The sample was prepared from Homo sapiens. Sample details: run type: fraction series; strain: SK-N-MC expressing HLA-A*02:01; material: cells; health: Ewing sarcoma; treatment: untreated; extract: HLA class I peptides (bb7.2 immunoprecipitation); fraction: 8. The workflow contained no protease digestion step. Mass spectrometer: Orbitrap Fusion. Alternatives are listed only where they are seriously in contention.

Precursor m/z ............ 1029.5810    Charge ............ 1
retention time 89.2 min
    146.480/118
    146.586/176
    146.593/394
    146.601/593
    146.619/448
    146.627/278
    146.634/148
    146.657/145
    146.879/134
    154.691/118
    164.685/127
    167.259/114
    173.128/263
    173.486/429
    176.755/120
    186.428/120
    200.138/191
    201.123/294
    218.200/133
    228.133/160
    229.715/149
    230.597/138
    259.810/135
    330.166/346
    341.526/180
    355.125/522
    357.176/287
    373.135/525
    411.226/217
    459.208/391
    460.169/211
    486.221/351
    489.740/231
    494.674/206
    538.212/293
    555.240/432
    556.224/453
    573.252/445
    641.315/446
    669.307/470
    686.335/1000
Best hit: SLEENIVIL
Confidence: confident
Formula: C46H80N10O16 | Precursor mass error: -1.6 ppm | Protein match: Hyaluronan mediated motility receptor (HMMR, O75330) | Residues: 274-282 | Organism: Homo sapiens
Peaks accounted for:
686.34 → b6
373.14 → int(EEN)
355.13 → int(EEN-H2O)
669.31 → b6-NH3
556.22 → b5-NH3
573.25 → b5
555.24 → b5-H2O
459.21 → b4
486.22 → int(LEEN)
330.17 → b3
201.12 → b2
357.18 → int(ENI)
173.13 → a2